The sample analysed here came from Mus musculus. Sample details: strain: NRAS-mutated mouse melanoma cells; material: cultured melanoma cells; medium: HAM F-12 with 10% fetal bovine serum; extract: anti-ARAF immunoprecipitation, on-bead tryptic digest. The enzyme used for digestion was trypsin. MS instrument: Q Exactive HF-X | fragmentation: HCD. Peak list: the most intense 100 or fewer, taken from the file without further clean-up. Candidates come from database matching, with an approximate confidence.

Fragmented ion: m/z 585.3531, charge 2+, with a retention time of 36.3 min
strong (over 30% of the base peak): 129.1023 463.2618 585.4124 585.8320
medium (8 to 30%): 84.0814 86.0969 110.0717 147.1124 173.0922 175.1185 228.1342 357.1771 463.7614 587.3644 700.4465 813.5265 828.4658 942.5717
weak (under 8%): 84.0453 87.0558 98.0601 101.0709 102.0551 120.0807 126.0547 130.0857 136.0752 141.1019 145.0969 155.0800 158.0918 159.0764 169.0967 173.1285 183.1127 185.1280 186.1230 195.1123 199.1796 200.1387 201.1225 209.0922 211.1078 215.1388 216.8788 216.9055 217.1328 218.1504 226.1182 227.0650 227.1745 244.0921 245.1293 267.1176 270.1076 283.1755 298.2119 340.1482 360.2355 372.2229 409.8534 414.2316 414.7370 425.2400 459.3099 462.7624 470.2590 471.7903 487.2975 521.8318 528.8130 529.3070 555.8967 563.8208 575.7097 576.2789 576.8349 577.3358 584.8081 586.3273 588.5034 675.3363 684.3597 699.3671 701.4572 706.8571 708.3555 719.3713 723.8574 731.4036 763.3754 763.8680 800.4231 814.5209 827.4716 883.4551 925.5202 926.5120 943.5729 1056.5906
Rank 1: LNEILQVRGK
Posterior probability: 0.99
Mods: none
Chemical formula: C51H92N16O15
Calculated monoisotopic mass: 1168.6928 Da
Mass error: -1.0 ppm
Intensity explained: 35%
Protein: Eukaryotic translation initiation factor 3 subunit C (Eif3c, Q8R1B4)
Protein's organism: Mus musculus
Precursor neutral mass: 1168.692 Da
Stretches of unproven order: R8-G9
Annotation:
84.0453	immonium E-H2O
84.0814	immonium K-NH3
86.0969	immonium L/I
87.0558	immonium N
101.0709	immonium Q
102.0551	immonium E
129.1023	y1-H2O
130.0857	y1-NH3
147.1124	y1
186.1230	y2-H2O
200.1387	a2
211.1078	b2-NH3
228.1342	b2
340.1482	b3-NH3
357.1771	b3
360.2355	y3
459.3099	y4
470.2590	b4
471.7903	y8 2+
528.8130	y9 2+
576.8349	parent-NH3 2+
577.3358	parent-NH3 2+ 13C
587.3644	y5
700.4465	y6
813.5265	y7
942.5717	y8
943.5729	y8 13C